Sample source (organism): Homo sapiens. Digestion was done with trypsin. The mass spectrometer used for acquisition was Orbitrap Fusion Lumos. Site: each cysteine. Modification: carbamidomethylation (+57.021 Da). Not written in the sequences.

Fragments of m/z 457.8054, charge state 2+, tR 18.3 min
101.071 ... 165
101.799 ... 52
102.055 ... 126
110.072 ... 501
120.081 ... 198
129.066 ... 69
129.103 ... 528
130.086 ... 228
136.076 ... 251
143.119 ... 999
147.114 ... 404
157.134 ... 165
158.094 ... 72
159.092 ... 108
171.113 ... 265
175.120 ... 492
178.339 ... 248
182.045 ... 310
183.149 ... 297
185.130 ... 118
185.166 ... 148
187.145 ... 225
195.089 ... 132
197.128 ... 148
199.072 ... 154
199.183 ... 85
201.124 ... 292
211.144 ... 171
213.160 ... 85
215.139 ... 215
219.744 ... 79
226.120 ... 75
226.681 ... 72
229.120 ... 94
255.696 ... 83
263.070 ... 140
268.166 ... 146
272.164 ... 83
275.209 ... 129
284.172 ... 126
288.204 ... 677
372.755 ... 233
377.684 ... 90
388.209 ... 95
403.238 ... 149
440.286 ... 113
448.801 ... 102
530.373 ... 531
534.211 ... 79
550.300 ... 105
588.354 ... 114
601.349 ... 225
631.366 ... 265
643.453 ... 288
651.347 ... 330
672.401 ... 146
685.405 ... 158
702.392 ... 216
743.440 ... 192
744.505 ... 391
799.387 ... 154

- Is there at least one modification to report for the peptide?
  No modifications to list.

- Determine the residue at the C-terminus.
  Lysine (K).

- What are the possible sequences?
  GLTLAALKK [95%]

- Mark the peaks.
  a2+ 143.119 | y5+ 530.373 | y1-H2O+ 129.103 | y1+ 147.114 | y7+ 744.505 | y6+ 643.453 | b2+ 171.113 | y7++ 372.755 | y1-NH3+ 130.086 | y2+ 275.209 | parent-H2O++ 448.801 | b3+ 272.164

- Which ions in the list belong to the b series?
  b2 and b3.